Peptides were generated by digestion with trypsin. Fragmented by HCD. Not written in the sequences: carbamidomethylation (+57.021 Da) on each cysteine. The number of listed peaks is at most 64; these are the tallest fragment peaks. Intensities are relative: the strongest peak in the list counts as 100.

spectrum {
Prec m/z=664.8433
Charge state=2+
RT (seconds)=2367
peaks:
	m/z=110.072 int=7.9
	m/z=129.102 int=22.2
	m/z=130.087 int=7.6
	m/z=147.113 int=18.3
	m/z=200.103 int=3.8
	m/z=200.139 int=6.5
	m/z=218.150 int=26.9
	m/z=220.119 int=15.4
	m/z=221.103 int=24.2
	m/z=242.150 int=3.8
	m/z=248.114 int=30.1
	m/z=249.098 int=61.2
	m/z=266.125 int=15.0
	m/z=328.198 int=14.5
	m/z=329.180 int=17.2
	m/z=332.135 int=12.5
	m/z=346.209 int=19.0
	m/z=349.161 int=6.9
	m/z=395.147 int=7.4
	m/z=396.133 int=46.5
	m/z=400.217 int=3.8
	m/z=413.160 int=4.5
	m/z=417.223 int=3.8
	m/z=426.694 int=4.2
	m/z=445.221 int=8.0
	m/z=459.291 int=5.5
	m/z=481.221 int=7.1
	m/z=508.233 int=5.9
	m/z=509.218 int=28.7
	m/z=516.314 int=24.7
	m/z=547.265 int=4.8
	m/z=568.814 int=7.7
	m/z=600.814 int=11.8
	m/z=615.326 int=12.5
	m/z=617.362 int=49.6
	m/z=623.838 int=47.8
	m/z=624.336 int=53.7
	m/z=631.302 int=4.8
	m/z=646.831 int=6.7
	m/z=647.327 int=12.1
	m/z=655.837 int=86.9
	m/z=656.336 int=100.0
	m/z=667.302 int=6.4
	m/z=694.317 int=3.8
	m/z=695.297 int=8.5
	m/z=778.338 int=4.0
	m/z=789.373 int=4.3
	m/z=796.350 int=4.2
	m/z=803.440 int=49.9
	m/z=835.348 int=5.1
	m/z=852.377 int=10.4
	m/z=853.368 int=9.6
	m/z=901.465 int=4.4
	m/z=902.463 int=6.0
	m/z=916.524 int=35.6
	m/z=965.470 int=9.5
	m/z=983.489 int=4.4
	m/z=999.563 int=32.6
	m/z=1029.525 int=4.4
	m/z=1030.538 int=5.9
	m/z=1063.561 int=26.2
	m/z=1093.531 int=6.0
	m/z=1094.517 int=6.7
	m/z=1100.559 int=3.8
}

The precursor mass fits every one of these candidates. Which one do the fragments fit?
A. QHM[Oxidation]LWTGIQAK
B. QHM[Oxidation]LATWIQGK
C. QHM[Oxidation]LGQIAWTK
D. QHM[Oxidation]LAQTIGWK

A fits best. Matched b and y ions: 12 for A, 7 for B, 7 for C and 7 for D.

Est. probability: 99%
Fragment annotation: 147.113 is y1, 218.150 is y2, 346.209 is y3, 459.291 is y4, 516.314 is y5, 617.362 is y6, 803.440 is y7, 916.524 is y8, 1063.561 is y9, 600.814 is y10 2+, 266.125 is b2, 413.160 is b3, 129.102 is y1-H2O, 130.087 is y1-NH3, 200.139 is y2-H2O, 328.198 is y3-H2O, 329.180 is y3-NH3, 999.563 is y9-CH4SO, 568.814 is y10-CH4SO 2+, 248.114 is b2-H2O, 249.098 is b2-NH3, 349.161 is b3-CH4SO, 395.147 is b3-H2O, 396.133 is b3-NH3, 508.233 is b4-H2O, 509.218 is b4-NH3, 694.317 is b5-H2O, 695.297 is b5-NH3, 796.350 is b6-NH3, 852.377 is b7-H2O, 853.368 is b7-NH3, 426.694 is b7-H2O 2+, 965.470 is b8-H2O, 1093.531 is b9-H2O, 1094.517 is b9-NH3, 547.265 is b9-H2O 2+, 655.837 is prec-H2O 2+, 656.336 is prec-NH3 2+, 200.103 is internal QA, 242.150 is internal IQ, 400.217 is internal TGIQ, 110.072 is Imm-H